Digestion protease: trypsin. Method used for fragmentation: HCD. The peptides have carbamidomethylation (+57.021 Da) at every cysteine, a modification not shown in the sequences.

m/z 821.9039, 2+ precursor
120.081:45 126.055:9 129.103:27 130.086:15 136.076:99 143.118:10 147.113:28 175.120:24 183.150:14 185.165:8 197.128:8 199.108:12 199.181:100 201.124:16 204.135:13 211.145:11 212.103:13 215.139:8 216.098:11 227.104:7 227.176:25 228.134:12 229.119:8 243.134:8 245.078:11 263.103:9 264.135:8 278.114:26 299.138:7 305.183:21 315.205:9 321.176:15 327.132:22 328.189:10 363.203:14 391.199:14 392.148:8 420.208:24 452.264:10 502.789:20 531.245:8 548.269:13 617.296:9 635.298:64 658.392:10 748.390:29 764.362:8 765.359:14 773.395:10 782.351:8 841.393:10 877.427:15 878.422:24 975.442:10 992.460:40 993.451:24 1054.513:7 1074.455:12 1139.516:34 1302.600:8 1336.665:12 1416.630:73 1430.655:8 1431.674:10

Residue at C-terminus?
That is lysine (K).

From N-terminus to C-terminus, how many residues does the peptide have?
A total of 15 residues.

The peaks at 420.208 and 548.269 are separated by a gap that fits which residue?
The residue matching the gap of 128.061 is glutamine (Q), residue mass 128.059.

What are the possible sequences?
LIGGYFDEISQDTGK [almost certain, 99%]

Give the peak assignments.
120.08 F immonium, 129.10 y1-18, 130.09 y1-17, 136.08 Y immonium, 147.11 y1, 199.18 a2, 201.12 internal IS, 204.14 y2, 215.14 internal EI-28, 216.10 internal SQ, 227.18 b2, 228.13 internal IGG, 243.13 internal EI, 245.08 internal DE, 263.10 internal FD, 278.11 internal GGY, 305.18 y3, 391.20 internal IGGY, 392.15 internal FDE, 420.21 y4, 531.25 y5-17, 548.27 y5, 617.30 y6-18, 635.30 y6, 748.39 y7, 765.36 y14^2, 877.43 y8, 975.44 y9-17, 992.46 y9, 1139.52 y10, 1302.60 y11, 1416.63 y13

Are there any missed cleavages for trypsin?
Missed cleavages: none.

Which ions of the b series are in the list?
b2.

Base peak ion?
m/z 199.181 is labelled a2, which refers to the first 2 residues (LI), charge 1+, minus CO.

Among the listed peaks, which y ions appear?
y1, y2, y3, y4, y5, y6, y7, y8, y9, y10, y11, y13 and y14.